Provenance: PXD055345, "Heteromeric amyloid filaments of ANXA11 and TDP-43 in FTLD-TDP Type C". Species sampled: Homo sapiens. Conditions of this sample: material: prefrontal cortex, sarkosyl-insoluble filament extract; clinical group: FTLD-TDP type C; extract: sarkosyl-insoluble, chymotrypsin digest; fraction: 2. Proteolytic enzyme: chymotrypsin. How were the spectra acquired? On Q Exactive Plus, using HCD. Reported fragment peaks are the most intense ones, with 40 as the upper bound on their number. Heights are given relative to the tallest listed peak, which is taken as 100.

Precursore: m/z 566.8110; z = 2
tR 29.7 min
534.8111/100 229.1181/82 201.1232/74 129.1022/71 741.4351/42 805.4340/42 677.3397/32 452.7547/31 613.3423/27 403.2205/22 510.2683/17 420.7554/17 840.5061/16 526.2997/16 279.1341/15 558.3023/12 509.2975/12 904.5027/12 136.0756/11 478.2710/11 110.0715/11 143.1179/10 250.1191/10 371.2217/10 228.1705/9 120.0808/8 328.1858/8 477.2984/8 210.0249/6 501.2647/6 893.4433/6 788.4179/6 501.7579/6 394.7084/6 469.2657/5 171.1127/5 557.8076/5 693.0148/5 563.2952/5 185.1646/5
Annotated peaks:
| m/z | ion |
|---|---|
| 563.30 | y4 |
| 677.34 | y5 |
| 805.43 | y6 |
| 403.22 | y6^2+ |
| 904.50 | y7 |
| 452.75 | y7^2+ |
| 509.30 | y8^2+ |
| 229.12 | b2 |
| 328.19 | b3 |
| 501.26 | b8^2+ |
| 613.34 | y5-CH4SO |
| 741.44 | y6-CH4SO |
| 371.22 | y6-CH4SO^2+ |
| 394.71 | y6-NH3^2+ |
| 840.51 | y7-CH4SO |
| 420.76 | y7-CH4SO^2+ |
| 477.30 | y8-CH4SO^2+ |
| 201.12 | a2 |
| 534.81 | prec-CH4SO^2+ |
| 557.81 | prec-H2O^2+ |
| 558.30 | prec-NH3^2+ |
| 228.17 | VK internal |
Sequences that fit: {"DLVKNRM[Oxidation]QL": "99%"}
Formula: C47H85N15O15S
Monoisotopic mass: 1131.6070 Da
Error: +0.4 ppm
Matched intensity: 72%
Bonds covered: 6 of 8
Taxon: Homo sapiens
Neutral mass: 1131.607 Da
Residues whose order the peaks leave open: R6-Q8